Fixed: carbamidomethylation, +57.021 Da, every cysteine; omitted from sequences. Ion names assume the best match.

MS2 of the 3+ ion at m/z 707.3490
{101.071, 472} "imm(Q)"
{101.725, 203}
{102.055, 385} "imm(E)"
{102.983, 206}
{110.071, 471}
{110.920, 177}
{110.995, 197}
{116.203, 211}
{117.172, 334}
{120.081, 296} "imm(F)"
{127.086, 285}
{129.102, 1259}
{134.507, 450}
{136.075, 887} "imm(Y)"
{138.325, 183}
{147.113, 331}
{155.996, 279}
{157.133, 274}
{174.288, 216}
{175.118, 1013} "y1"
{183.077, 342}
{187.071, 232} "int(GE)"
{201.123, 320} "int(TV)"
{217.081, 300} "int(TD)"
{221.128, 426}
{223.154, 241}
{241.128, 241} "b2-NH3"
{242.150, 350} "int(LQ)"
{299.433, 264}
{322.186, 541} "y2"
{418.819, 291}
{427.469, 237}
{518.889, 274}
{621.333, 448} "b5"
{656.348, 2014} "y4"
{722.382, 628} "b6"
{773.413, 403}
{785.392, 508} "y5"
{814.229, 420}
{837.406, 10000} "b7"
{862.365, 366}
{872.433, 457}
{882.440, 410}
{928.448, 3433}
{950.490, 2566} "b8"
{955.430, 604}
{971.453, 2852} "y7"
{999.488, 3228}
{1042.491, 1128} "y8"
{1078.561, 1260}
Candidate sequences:
  TRYTVTDLQAGEEYK(+43.01)FR (confidence 90%)
Mods: carbamylation on K15
Mass error: -3.9 ppm
Bond coverage: 10 of 16
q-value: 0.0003
Species: Mus musculus
Order not fixed by the main ion series: T1-V5, G11-E12, Y14-K15

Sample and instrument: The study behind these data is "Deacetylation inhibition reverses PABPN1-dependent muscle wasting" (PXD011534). Taxonomy: Mus musculus. The study asks how reduced PABPN1 levels cause muscle wasting by comparing proteome and acetylome of mouse muscles expressing shRNA against PABPN1 with control muscles. Acetylated peptides were enriched with anti-acetyl-lysine beads and analysed alongside total proteomes. Sample details: genotype: PABPN1 knockdown (shRNA); extract: acetyl-lysine peptide enrichment. Enzymatic digestion was performed using trypsin. Data acquired on Q Exactive.